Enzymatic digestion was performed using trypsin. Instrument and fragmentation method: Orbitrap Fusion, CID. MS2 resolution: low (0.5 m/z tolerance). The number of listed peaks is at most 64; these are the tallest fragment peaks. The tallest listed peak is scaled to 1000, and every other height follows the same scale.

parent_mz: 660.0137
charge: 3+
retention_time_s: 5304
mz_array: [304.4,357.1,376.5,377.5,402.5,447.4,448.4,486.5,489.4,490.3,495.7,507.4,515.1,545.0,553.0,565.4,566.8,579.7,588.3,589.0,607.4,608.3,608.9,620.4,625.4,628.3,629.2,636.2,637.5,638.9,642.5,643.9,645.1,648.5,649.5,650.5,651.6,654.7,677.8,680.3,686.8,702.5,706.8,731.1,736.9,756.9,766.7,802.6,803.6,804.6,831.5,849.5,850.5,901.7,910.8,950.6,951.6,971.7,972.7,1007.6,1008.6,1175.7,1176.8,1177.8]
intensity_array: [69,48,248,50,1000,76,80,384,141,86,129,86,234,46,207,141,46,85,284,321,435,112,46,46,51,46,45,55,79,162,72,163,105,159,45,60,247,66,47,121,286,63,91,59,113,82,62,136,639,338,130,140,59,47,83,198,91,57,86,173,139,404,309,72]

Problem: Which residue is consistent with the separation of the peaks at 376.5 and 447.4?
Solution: gap=70.9; residue=alanine (A); residue mass=71.0

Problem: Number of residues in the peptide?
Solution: 14 amino acid residues.

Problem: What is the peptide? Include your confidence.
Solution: [TMT6plex]-EDIDFTGPAPVC[Carbamidomethyl]AK[TMT6plex] (0.99)

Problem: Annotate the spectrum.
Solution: 402.5 is y5^2, 803.6 is y5, 607.4 is y3, 1175.7 is b9, 486.5 is y7^2, 804.6 is y5 M+1, 1176.8 is b9 M+1, 686.8 is b11^2, 588.3 is b9^2, 376.5 is y1, 515.1 is y8^2, 553.0 is b8^2, 950.6 is b6, 1007.6 is b7, 638.9 is y10^2, 565.4 is y9^2, 849.5 is b5, 1008.6 is b7 M+1, 831.5 is b5-H2O, 608.3 is y3 M+1, 951.6 is b6 M+1, 447.4 is y2, 304.4 is y3^2, 702.5 is b4, 766.7 is b12^2, 850.5 is b5 M+1, 971.7 is y7, 377.5 is y1 M+1